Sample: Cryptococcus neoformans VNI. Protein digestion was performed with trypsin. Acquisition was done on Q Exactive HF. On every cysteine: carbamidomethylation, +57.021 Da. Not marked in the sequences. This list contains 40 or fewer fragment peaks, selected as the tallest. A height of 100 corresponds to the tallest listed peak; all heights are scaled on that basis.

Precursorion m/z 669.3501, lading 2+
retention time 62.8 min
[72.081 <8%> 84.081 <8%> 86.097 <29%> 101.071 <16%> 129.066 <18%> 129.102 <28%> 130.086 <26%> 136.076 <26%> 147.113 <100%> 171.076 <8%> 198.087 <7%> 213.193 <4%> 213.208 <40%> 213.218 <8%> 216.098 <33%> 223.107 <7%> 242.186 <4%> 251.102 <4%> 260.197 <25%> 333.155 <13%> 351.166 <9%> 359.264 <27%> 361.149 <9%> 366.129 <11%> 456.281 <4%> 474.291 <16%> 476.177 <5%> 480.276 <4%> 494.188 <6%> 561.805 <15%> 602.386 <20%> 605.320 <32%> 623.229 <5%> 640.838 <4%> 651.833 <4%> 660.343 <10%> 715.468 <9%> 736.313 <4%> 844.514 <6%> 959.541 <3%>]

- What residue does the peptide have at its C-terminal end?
  K, lysine.

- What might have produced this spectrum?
  GASYDEIKDVIK
Confidence: 99%
Could also be: nothing close

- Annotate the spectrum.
  72.081 V immonium, 84.081 K-NH3 immonium, 86.097 L/I immonium, 101.071 a2, 129.066 b2, 129.102 y1-H2O, 130.086 y1-NH3, 136.076 Y immonium, 147.113 y1, 198.087 b3-H2O, 216.098 b3, 223.107 int SY-CO, 242.186 y2-H2O, 251.102 int SY, 260.197 y2, 359.264 y3, 361.149 b4-H2O, 366.129 int SYD, 456.281 y4-H2O, 474.291 y4, 476.177 b5-H2O, 480.276 y8 2+, 494.188 b5, 561.805 y9 2+, 602.386 y5, 605.320 y10 2+, 623.229 b6, 640.838 y11 2+, 660.343 prec-H2O 2+, 715.468 y6, 736.313 b7, 844.514 y7, 959.541 y8

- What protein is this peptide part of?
  Glyceraldehyde-3-phosphate dehydrogenase (CNAG_06699, J9VRH1), residues 251 to 262.

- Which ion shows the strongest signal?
  The peak at m/z 147.113 is assigned to y1, which represents the last residue (K), charge 1+.

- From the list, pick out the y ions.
  y1, y2, y3, y4, y5, y6, y7, y8, y9, y10 and y11.